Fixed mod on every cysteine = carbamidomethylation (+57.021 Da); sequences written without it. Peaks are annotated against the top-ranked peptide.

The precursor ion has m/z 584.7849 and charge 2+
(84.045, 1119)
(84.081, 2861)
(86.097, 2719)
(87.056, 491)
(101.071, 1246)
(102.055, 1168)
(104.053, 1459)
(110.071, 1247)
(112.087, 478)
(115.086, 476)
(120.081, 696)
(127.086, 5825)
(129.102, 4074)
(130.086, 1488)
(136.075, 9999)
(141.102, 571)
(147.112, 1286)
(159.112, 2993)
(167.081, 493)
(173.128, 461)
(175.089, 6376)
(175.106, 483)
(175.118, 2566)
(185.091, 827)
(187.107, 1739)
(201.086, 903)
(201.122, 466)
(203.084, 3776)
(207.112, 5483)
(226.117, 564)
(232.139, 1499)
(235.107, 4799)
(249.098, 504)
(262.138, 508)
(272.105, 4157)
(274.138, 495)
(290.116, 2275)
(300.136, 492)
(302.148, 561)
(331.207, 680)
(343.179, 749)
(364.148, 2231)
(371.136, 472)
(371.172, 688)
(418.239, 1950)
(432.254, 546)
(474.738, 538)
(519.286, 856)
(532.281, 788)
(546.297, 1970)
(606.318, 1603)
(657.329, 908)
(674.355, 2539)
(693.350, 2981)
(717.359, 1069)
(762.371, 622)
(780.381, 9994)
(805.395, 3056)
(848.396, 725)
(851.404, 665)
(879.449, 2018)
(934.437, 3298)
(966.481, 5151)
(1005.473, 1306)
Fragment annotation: {"y1 +R": 175.118, "y4 +SGI": 432.254, "y5 +S": 519.286, "y6 +S": 606.318, "y7 +S": 693.350, "y8 +S": 780.381, "y9 +V": 879.449, "y10 +S": 966.481, "b2 +AM": 203.084, "b3 +S": 290.116, "y8-H2O": 762.371, "y10-H2O^2": 474.738, "b3-H2O": 272.105, "b4-H2O": 371.172, "a2": 175.089, "internal SVS": 274.138, "imm(L/I)": 86.097, "imm(M)": 104.053, "imm(R-NH3)": 112.087}
Match: AMSVSSSSSGIR - confident, 99%
PTMs: none; Formula: C45H81N15O19S; Theoretical neutral mass: 1167.5554 Da; Mass error: -0.1 ppm; Bonds covered: 8 of 11; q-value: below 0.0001; Taxon: Sparus aurata; Neutral mass: 1167.555 Da; Order not shown by the fragments: A1-M2, S9-I11
Another precursor seems to contribute: YAEMQQSVGR [z=2] - y2 232.139, b2 235.107, y3 331.207, b3 364.148, y4 418.239, y5 546.297, y6 674.355, y7 805.395, y8 934.437, y9 1005.473

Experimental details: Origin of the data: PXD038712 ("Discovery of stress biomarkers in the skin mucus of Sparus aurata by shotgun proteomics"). The sample was sourced from Sparus aurata. The sample: material: skin mucus; treatment: hypoxia. The proteins were cleaved with trypsin. Which instrument? Q Exactive.